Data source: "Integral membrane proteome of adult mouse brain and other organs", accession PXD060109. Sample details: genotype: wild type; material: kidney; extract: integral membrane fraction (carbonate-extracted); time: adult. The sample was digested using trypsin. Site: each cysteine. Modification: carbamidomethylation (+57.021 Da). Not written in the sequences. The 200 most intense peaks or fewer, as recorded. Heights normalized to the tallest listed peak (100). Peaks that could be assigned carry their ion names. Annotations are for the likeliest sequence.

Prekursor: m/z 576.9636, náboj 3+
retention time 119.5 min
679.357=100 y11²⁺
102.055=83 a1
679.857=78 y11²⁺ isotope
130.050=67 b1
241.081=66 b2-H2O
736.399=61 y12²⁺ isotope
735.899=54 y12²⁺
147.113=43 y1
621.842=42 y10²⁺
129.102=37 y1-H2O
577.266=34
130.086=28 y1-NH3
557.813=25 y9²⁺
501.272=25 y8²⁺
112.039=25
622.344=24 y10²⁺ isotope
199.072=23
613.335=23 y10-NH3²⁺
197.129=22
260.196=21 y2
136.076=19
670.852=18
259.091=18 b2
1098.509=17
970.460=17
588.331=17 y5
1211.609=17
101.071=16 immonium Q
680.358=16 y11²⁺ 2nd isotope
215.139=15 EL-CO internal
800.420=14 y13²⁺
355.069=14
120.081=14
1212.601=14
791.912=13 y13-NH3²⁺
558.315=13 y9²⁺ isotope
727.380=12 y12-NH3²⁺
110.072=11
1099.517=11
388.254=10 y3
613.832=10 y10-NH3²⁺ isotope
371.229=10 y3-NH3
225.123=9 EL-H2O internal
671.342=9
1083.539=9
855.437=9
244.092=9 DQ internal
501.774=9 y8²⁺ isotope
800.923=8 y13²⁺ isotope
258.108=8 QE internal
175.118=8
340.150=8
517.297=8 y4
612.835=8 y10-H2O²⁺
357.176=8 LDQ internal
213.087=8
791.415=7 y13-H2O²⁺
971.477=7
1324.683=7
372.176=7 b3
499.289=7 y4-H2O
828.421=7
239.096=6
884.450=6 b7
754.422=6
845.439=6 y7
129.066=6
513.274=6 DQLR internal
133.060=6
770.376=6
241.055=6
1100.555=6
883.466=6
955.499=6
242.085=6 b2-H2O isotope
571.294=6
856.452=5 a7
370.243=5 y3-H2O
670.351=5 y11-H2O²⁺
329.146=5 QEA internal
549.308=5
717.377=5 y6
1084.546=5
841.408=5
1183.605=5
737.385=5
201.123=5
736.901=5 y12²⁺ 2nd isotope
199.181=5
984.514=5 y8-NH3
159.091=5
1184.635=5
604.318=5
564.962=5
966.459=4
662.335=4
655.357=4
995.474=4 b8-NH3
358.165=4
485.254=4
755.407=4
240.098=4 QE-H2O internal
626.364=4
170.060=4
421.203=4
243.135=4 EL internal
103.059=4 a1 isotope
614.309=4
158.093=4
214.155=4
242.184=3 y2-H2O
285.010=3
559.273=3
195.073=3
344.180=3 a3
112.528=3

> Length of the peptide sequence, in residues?
14 amino acid residues.

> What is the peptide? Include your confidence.
[+42.0106]-SELDQLRQEAEQLK (0.99)

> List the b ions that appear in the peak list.
b1, b2, b3 and b7.

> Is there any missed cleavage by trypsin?
1, namely after R7.